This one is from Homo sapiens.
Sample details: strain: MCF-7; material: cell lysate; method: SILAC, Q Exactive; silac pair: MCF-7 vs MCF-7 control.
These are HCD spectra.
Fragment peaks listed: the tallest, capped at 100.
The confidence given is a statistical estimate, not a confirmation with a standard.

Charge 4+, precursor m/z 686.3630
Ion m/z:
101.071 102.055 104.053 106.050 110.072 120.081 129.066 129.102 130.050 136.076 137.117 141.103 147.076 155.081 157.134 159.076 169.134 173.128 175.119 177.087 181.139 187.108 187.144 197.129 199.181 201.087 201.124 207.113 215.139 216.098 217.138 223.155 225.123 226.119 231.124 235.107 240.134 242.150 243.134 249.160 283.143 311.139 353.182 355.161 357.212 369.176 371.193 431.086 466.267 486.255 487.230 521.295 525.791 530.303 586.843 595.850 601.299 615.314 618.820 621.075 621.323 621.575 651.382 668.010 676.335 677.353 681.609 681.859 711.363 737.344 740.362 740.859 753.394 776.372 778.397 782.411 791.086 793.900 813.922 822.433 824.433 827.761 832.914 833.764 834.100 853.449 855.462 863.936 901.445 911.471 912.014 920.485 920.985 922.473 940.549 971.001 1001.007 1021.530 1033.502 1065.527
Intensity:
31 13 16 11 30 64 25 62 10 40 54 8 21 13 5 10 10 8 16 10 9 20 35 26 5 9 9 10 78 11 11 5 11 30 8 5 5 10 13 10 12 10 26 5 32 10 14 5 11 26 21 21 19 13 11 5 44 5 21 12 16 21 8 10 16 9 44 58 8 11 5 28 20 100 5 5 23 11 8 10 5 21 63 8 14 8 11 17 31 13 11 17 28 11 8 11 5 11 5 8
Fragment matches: 101.07 immonium Q; 102.06 a1; 110.07 immonium H; 136.08 immonium Y; 175.12 y1; 201.09 EA internal; 215.14 a2; 225.12 b2-18; 242.15 IQ internal; 243.13 b2; 353.18 b3-18; 371.19 b3; 466.27 b4-18; 525.79 y8^2+; 530.30 b9-18^2+; 586.84 b10-18^2+; 595.85 b10^2+; 601.30 y15^3+; 618.82 y10^2+; 676.34 y11^2+; 681.61 precursor-18^4+; 681.86 precursor-17^4+; 740.86 y12^2+; 753.39 b13^2+; 776.37 y13^2+; 791.09 y20^3+; 832.91 y14^2+; 833.76 y21^3+; 834.10 y21^3+ isotope; 901.45 y15^2+; 940.55 b8; 1001.01 y17^2+; 1065.53 y18^2+
Putative peptide: EIQLKEAKHIAEDADRKYEEVAR picked at isotope +1
Certainty: probable
Mods: none
Formula: C118H193N35O40
Explained intensity: 46%
Protein: Tropomyosin alpha-1 chain (TPM1, P09493)
Protein positions: 145-167
Order not shown by the fragments: E1-I2, L4-K5, A7-K8, A14-D15, R16-A22